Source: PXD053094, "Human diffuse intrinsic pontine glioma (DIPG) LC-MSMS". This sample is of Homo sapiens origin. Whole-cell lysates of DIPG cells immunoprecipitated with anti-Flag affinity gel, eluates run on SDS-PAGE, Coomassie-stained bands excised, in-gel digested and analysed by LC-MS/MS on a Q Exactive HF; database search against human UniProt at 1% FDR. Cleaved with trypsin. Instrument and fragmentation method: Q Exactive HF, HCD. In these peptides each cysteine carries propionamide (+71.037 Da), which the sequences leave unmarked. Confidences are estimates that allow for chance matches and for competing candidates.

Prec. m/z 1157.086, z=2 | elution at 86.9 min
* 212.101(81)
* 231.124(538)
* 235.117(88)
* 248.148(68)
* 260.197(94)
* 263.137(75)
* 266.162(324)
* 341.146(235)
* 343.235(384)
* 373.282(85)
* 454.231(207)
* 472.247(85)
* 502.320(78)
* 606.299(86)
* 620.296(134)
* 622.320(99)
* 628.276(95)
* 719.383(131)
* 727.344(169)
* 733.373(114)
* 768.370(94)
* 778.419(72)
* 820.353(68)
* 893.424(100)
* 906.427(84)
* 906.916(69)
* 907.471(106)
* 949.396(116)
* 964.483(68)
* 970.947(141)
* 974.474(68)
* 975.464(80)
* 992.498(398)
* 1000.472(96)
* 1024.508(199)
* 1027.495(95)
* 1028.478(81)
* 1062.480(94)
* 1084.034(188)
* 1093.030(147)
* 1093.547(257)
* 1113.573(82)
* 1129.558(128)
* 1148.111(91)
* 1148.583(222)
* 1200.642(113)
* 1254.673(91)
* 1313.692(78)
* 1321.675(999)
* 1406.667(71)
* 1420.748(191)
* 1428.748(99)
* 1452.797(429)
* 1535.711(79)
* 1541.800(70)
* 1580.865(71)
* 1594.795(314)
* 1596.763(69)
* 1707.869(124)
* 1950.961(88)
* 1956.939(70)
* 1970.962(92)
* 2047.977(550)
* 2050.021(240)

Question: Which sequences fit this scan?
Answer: KHPNEICVPMSVEFEELLK (0.99)

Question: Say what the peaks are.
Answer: 1321.675 y11, 2047.977 y17, 992.498 b8, 266.162 b2, 1594.795 y13, 341.146 int PNE, 1148.583 p-NH3²⁺, 454.231 int PNEI, 1024.508 y17²⁺, 1420.748 y12, 1084.034 b18²⁺, 727.344 int PNEICV, 1093.030 y18²⁺, 970.947 b16²⁺, 719.383 b6, 1707.869 y14, 907.471 y7, 893.424 b7, 1027.495 b17²⁺, 628.276 int PNEIC, 260.197 y2, 768.370 b13²⁺, 235.117 int HP, 1950.961 y16, 606.299 b5, 373.282 y3, 906.427 b15²⁺, 212.101 int PN, 975.464 b8-NH3, 1535.711 b13, 502.320 y4, 248.148 b2-H2O, 974.474 b8-H2O